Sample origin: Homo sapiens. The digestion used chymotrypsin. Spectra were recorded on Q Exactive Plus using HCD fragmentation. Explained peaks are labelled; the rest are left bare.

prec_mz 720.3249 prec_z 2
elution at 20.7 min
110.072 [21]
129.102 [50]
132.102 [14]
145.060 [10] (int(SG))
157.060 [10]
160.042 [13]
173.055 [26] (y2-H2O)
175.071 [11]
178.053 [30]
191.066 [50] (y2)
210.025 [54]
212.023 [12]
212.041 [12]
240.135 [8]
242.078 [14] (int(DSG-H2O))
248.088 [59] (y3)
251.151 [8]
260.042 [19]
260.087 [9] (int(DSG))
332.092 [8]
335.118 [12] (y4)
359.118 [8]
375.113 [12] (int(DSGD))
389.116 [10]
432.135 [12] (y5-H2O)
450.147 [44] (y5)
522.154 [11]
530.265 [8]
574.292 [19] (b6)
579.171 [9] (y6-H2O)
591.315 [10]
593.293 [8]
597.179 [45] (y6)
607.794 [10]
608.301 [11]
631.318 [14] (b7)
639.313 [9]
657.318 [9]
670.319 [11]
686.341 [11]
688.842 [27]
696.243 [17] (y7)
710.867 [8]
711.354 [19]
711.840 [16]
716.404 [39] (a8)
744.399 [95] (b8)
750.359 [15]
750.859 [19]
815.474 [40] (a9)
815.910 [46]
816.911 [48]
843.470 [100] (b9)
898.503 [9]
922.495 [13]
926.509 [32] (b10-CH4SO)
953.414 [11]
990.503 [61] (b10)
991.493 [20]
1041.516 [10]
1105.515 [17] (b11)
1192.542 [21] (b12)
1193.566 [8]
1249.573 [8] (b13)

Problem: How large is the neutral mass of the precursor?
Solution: 1438.635 Da, i.e. (m/z − 1.00728) × 2.

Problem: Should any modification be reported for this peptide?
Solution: Yes. Modification entry: oxidation on M10.

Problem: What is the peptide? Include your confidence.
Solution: ASGRTTGIVM[Oxidation]DSGDG [0.99]

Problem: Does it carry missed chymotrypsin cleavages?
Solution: None were missed.

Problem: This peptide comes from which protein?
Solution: Actin, cytoplasmic 2 (ACTG1, P63261), residues 144 to 158; it is shared, with other genes numbering 2.

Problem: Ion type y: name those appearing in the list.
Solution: y2, y3, y4, y5, y6 and y7.

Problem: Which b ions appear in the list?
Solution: b6, b7, b8, b9, b10, b11, b12 and b13.